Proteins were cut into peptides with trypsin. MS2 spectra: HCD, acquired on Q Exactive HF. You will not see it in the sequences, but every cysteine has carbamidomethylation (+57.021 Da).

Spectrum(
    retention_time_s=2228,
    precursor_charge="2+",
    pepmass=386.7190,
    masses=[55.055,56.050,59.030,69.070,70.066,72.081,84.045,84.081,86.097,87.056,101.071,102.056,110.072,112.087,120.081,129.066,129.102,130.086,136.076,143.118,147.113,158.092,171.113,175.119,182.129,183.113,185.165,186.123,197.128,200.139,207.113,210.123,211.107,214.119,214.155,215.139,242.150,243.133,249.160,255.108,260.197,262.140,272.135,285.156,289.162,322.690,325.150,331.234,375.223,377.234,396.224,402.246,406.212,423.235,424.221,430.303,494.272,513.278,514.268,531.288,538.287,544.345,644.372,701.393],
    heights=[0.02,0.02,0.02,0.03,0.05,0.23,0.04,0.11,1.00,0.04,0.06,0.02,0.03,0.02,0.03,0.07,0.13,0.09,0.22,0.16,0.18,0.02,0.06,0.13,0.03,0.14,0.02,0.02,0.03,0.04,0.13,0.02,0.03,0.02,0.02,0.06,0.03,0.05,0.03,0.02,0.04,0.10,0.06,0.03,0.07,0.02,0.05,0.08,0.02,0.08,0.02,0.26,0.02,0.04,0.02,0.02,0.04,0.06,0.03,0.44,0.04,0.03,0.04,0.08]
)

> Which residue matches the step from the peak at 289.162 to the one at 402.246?
The observed gap, 113.084, agrees with the residue mass of leucine or isoleucine (L/I), 113.084.

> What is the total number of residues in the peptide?
7 residues long.

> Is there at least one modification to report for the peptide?
No modifications to list.

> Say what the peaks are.
immonium L/I at 86.097, y4 at 531.288, y3 at 402.246, int. GI-CO at 143.118, y1 at 175.119, y6 at 701.393, b2 at 129.066, y2 at 289.162, int. IE-CO at 215.139, y2-NH3 at 272.135, a2 at 101.071, int. GI at 171.113, y4-H2O at 513.278, int. IE at 243.133, y5 at 644.372, immonium N at 87.056, immonium E-H2O at 84.045, b3 at 242.150, y5++ at 322.690, immonium E at 102.056, y1-NH3 at 158.092, a3 at 214.155, immonium R-NH3 at 112.087

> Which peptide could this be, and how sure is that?
- AGIEINR: 0.99